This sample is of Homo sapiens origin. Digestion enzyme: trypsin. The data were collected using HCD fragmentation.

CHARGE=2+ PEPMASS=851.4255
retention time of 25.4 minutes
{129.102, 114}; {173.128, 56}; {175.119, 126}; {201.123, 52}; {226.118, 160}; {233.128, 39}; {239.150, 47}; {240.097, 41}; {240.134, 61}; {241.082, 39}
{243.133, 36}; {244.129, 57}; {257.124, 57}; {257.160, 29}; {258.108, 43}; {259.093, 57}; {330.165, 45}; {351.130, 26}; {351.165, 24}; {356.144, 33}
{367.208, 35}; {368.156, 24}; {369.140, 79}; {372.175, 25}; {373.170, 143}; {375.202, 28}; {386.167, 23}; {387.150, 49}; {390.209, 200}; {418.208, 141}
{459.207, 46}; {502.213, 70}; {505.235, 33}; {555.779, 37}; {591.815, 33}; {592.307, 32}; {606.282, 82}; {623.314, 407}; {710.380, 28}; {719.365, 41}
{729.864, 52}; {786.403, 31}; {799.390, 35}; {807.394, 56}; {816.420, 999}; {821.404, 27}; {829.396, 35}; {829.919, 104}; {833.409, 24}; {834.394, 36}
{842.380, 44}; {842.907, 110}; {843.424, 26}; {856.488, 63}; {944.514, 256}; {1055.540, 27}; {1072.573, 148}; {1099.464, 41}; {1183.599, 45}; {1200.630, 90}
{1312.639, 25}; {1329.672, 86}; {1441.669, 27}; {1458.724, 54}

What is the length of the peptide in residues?
A total of 14 residues.

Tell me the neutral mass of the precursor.
Mass (neutral) 1700.836 Da, computed as (m/z − 1.00728) × 2.

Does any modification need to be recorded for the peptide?
Yes: carbamylation on the N-terminus.

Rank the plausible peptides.
[Carbamyl]-SIEEQQKPLTDSQR (0.99)

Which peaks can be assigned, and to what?
175.119 -> y1, 390.209 -> y3, 505.235 -> y4, 606.282 -> y5, 719.365 -> y6, 816.420 -> y7, 944.514 -> y8, 1072.573 -> y9, 1200.630 -> y10, 1329.672 -> y11, 1458.724 -> y12, 729.864 -> y12(2+), 786.403 -> y13(2+), 244.129 -> b2, 373.170 -> b3, 502.213 -> b4, 1312.639 -> b11, 799.390 -> y7-NH3, 1055.540 -> y9-NH3, 1183.599 -> y10-NH3, 591.815 -> y10-H2O(2+), 592.307 -> y10-NH3(2+), 226.118 -> b2-H2O, 842.907 -> precursor-NH3(2+), 240.097 -> int(EQ-H2O), 241.082 -> int(EE-H2O), 243.133 -> int(IE), 257.124 -> int(QQ), 257.160 -> int(QK), 258.108 -> int(EQ), 259.093 -> int(EE), 330.165 -> int(LTD), 368.156 -> int(EQQ-H2O), 369.140 -> int(EEQ-H2O), 372.175 -> int(IEE), 386.167 -> int(EQQ), 387.150 -> int(EEQ)

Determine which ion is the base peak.
m/z 816.420: y7, the last 7 residues (PLTDSQR), charge 1+.

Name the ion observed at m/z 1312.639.
m/z: 1312.639 | Ion: b11 | Description: the first 11 residues (SIEEQQKPLTD), charge 1+

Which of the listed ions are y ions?
y1, y3, y4, y5, y6, y7, y8, y9, y10, y11, y12 and y13.

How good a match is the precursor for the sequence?
Theory gives m/z 851.4237; the error is then +2.1 ppm.